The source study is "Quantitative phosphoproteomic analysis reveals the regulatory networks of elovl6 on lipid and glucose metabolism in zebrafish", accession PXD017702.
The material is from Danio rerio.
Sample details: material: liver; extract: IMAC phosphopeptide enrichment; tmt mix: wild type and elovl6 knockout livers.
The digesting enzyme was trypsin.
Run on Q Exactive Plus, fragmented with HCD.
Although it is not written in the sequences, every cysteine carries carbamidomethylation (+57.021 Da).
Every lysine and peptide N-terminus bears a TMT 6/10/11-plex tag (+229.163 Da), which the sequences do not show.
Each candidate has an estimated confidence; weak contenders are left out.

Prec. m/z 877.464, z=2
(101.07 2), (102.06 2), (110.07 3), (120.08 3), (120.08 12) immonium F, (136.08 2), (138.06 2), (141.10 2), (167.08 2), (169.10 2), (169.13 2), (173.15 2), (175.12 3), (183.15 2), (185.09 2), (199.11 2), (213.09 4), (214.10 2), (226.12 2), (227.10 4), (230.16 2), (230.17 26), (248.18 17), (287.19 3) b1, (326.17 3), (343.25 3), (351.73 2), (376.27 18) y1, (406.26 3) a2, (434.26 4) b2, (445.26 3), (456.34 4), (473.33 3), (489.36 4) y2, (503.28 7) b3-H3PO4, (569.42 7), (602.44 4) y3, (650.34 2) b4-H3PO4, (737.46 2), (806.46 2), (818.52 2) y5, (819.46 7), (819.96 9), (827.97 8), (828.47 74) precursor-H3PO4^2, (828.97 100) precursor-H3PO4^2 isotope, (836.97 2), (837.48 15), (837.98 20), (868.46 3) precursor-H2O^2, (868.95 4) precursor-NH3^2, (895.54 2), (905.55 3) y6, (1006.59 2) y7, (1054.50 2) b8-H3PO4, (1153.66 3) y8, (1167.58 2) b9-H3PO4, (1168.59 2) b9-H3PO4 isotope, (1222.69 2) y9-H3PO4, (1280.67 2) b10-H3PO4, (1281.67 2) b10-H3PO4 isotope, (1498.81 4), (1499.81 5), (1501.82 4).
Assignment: GFS(ph)FTSSELLK
Confidence: secure
Mods: phosphorylation on S3
Molecular formula: C72[13C]8H127N14[15N]2O25P
Calculated mass: 1752.9105 Da
Backbone bonds with an ion: 9 of 10
Protein: Protein kinase C (prkcha, B1H1I7)
Protein positions: 670-680
Order not fixed by the main ion series: S7-E8